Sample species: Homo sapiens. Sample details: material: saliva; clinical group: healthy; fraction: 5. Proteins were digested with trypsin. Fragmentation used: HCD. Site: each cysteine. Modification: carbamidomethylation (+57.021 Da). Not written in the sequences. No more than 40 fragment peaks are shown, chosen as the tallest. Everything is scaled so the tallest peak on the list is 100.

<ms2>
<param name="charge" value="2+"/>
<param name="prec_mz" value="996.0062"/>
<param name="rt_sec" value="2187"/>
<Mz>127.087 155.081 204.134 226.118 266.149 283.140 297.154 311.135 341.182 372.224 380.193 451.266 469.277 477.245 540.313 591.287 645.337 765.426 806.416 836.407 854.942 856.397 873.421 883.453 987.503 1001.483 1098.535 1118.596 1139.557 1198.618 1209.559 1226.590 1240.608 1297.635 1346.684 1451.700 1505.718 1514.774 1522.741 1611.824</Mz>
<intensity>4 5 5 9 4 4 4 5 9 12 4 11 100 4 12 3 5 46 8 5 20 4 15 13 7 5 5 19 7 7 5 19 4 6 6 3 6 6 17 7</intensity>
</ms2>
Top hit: PQGPPPAGGNPQQPQAPPAGK
Estimated probability: 0.99
Mods: none | Precursor error: -2.1 ppm | Bonds covered: 12 of 20 | Protein match: Basic salivary proline-rich protein 4 (PRB4, P10163) | Protein positions: 266-286 | Species: Homo sapiens | Precursor neutral mass: 1989.998 Da | Residues whose order the peaks leave open: P1-Q2, P6-A7, G8-N10, P11-Q12, P14-Q15, P18-A19, G20-K21
Assigned peaks:
204.134  y2+
372.224  y4+
469.277  y5+
540.313  y6+
765.426  y8+
1118.596  y11+
1346.684  y14+
1514.774  y16+
1611.824  y17+
806.416  y17++
854.942  y18++
883.453  y19++
226.118  b2+
283.140  b3+
380.193  b4+
477.245  b5+
645.337  b7+
873.421  b10+
1098.535  b12+
1226.590  b13+
1451.700  b15+
1522.741  b16+
856.397  b10-NH3+
1209.559  b13-NH3+
1505.718  b16-NH3+
987.503  precursor-NH3++
127.087  int. GP-CO
155.081  int. GP
266.149  int. PPA
297.154  int. PQA